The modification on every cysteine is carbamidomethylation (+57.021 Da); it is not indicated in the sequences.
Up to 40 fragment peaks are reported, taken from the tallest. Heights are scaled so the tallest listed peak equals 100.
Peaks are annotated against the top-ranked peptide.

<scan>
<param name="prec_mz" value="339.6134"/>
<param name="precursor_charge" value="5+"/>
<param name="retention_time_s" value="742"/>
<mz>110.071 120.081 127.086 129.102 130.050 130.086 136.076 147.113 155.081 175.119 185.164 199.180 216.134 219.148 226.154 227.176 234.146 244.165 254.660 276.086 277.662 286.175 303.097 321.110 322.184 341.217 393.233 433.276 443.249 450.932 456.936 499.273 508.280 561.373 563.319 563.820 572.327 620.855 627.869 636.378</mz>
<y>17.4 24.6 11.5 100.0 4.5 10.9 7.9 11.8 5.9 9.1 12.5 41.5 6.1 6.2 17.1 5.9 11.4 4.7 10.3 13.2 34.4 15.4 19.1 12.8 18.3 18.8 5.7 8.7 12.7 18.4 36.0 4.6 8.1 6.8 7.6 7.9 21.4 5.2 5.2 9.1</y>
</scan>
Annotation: 147.11 (y1 +K) | 234.15 (y2 +S) | 433.28 (y4 +AK) | 561.37 (y5 +K) | 393.23 (y7++ +SH) | 508.28 (y9++ +TE) | 572.33 (y10++ +K) | 636.38 (y11++ +K) | 456.94 (y12+++ +P) | 129.10 (y1-H2O) | 130.09 (y1-NH3) | 216.13 (y2-H2O) | 499.27 (y9-H2O++) | 563.32 (y10-H2O++) | 185.16 (a2) | 110.07 (H immonium) | 563.82 (y10-H2O++ isotope)
Best match: VLLPKKTESHKAKSK [almost certain]
Monoisotopic mass: 1693.0250 Da
Precursor mass error: +3.3 ppm
Species: Homo sapiens
Order not shown by the fragments: V1-L3, T7-E8, S9-H10, A12-K13

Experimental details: This sample is of Homo sapiens origin. Sample details: run type: fraction series; strain: MHCC97H; material: cells; health: hepatocellular carcinoma; method: Q Exactive, data-dependent LC-MS/MS. These are HCD spectra.